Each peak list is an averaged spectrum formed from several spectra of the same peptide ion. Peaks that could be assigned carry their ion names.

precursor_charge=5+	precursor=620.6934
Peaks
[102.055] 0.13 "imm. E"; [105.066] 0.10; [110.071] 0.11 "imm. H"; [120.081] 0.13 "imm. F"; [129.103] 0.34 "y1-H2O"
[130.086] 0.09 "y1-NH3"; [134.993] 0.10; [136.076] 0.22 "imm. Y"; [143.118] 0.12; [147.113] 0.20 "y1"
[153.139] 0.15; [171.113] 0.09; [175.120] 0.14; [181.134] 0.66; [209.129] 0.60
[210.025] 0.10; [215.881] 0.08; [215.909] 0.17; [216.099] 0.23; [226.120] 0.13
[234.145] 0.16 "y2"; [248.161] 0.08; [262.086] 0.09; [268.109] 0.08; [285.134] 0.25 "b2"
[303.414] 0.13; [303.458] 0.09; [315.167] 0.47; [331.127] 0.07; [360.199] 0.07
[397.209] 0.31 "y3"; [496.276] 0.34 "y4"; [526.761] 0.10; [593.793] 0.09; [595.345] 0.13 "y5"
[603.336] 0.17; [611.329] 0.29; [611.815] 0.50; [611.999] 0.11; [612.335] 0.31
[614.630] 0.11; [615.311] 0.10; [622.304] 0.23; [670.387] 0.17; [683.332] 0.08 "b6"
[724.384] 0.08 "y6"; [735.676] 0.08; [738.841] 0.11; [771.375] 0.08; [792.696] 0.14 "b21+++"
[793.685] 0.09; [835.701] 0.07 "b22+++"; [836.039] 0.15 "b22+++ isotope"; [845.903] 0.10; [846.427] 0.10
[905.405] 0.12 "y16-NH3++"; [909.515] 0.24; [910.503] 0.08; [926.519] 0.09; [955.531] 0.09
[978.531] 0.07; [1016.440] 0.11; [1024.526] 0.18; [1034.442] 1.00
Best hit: FHNGNLPLHENGM[+15.9949]QIHAYNGDEVVYSK (prob. 90%)
Matched intensity: 27%; Source protein: L-serine dehydratase 1 (sdaA, P16095); Residues: 115-141; Residues the ladder does not order: F1-H2, N3-L6, P7-D21

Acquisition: Sample origin: Escherichia coli. Fragmentation technique: HCD.